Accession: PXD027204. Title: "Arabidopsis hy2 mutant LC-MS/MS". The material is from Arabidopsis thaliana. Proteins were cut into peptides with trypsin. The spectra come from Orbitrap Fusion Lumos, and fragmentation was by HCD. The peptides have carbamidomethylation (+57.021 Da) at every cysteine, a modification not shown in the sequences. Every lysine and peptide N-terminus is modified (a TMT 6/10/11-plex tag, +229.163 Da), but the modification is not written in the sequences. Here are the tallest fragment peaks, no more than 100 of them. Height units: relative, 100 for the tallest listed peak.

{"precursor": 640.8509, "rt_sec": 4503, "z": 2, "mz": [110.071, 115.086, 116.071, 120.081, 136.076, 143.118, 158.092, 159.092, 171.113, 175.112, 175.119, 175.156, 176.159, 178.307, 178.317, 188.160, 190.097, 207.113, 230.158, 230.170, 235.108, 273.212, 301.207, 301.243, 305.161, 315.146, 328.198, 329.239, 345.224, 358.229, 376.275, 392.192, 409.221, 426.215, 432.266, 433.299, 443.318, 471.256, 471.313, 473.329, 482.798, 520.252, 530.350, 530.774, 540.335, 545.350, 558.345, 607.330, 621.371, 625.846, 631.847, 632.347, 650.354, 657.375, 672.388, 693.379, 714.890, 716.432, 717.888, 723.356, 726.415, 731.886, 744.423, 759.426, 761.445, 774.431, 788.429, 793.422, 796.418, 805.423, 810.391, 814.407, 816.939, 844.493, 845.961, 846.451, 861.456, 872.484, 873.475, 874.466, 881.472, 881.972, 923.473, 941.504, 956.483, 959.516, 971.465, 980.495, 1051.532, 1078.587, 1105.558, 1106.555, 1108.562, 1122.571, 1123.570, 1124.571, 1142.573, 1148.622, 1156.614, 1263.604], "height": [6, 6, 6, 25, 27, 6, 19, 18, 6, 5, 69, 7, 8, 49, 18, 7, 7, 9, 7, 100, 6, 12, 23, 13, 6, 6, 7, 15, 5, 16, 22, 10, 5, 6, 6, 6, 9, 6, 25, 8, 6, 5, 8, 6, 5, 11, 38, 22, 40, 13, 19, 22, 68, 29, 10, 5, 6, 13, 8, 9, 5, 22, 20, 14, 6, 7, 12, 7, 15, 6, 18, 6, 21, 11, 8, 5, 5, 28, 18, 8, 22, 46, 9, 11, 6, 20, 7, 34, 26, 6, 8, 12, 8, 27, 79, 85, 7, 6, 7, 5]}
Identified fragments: 230.170 is cleaved tag | 175.119 is y1+ | 558.345 is b4+ | 980.495 is y8+ | 872.484 is b6+ | 120.081 is F immonium | 471.313 is b3+ | 301.207 is b1+ | 632.347 is precursor-H2O++ isotope | 744.423 is b5+ | 959.516 is b7+ | 158.092 is y1-NH3+ | 631.847 is precursor-H2O++ | 810.391 is y6+ | 159.092 is W immonium | 358.229 is b2+ | 716.432 is a5+ | 273.212 is a1+ | 941.504 is b7-H2O+ | 844.493 is a6+ | 392.192 is y3-NH3+ | 723.356 is y5+ | 923.473 is y7+ | 443.318 is a3+ | 530.350 is a4+ | 305.161 is y2-NH3+ | 540.335 is b4-H2O+ | 726.415 is b5-H2O+ | 409.221 is y3+ | 520.252 is y4-NH3+
Peptide candidates:
- AGLSWQSFR, almost certain
Cleavages seen: 8 of 8
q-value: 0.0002
Residues whose order the peaks leave open: none
Probably mixed in: VYDKYGDYIGIR (3+), giving 345.224 is y3+ | 607.330 is b3+ | 621.371 is y5+ | 793.422 is y7+ | 956.483 is y8+